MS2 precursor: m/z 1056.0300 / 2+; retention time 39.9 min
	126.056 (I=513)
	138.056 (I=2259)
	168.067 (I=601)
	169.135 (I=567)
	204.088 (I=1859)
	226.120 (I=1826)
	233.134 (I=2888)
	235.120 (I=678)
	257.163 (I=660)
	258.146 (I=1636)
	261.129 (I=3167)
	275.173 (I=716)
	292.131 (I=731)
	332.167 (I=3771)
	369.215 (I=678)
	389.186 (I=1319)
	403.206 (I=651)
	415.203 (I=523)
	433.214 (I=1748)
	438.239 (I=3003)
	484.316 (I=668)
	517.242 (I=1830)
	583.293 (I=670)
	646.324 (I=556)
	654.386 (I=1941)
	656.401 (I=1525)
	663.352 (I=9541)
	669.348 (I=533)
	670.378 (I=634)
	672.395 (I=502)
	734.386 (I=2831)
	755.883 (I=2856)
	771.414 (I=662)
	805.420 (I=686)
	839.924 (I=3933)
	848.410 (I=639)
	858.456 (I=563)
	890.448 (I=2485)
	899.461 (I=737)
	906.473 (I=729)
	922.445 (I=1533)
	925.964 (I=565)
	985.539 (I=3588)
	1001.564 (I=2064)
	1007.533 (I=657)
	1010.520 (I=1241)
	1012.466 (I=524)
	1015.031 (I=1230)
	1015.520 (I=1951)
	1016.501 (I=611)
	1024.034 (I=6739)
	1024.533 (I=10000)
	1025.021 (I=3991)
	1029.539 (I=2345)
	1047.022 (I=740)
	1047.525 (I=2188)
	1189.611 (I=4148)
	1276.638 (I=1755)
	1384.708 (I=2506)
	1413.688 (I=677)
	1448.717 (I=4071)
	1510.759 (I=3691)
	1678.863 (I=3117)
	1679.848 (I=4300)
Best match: M[+15.9949]IATPAPHSPWTAAPQYQK
P(correct): 0.99
Calculated mass: 2110.0306 Da
Matched intensity: 72%
From protein: N-acetylglucosamine-6-sulfatase (GNS, P15586)
Precursor neutral mass: 2110.045 Da
Order not fixed by the main ion series: M1-I2, P5-A6, P10-W11, P15-Q16, Q18-K19
Annotation: 226.120 internal PQ, 233.134 a2, 235.120 internal PH, 257.163 y2-H2O, 258.146 y2-NH3, 261.129 b2, 275.173 y2, 292.131 internal QY, 332.167 b3, 369.215 b4-CH4SO, 389.186 internal PQY, 415.203 b4-H2O, 433.214 b4, 438.239 y3, 517.242 internal PQYQ, 583.293 b6-H2O, 646.324 y5-NH3, 663.352 y5, 734.386 y6, 755.883 y13++, 771.414 b8-CH4SO, 805.420 y7, 839.924 y15++, 858.456 b9-CH4SO, 890.448 y16++, 906.473 y8, 922.445 b9, 925.964 y17++, 1024.034 parent-CH4SO++, 1024.533 parent-CH4SO++ isotope, 1047.022 parent-H2O++, 1047.525 parent-NH3++, 1189.611 y10, 1276.638 y11, 1384.708 b14-CH4SO, 1413.688 y12, 1448.717 b14, 1510.759 y13, 1678.863 y15

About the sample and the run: The sample analysed here came from Homo sapiens. MS2 fragmentation method: HCD.